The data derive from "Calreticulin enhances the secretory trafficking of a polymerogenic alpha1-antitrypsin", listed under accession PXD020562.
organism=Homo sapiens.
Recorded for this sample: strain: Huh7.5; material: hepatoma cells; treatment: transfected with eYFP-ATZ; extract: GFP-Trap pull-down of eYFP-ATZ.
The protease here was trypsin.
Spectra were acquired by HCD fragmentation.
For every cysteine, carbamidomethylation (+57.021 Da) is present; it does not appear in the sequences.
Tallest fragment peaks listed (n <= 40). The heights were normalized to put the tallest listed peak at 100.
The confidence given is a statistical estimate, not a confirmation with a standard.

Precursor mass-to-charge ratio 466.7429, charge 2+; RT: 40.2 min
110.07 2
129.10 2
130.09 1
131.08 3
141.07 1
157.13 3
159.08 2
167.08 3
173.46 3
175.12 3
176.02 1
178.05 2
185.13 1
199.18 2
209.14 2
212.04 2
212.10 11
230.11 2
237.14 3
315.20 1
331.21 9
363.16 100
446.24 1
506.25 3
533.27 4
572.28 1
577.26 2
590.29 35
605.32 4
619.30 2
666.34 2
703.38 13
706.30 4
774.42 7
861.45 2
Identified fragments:
m/z 175.12: y1
m/z 331.21: y3
m/z 446.24: y4
m/z 533.27: y5
m/z 590.29: y6
m/z 703.38: y7
m/z 774.42: y8
m/z 861.45: y9
m/z 159.08: b2
m/z 230.11: b3
m/z 572.28: y6-H2O
m/z 141.07: b2-H2O
m/z 212.10: b3-H2O
m/z 131.08: a2
Hits: {"ASALGSDGVR": 0.99}
Mass error: -1.1 ppm
Matched intensity: 39%
Backbone bonds with an ion: 8 of 9
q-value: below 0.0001
Species: Homo sapiens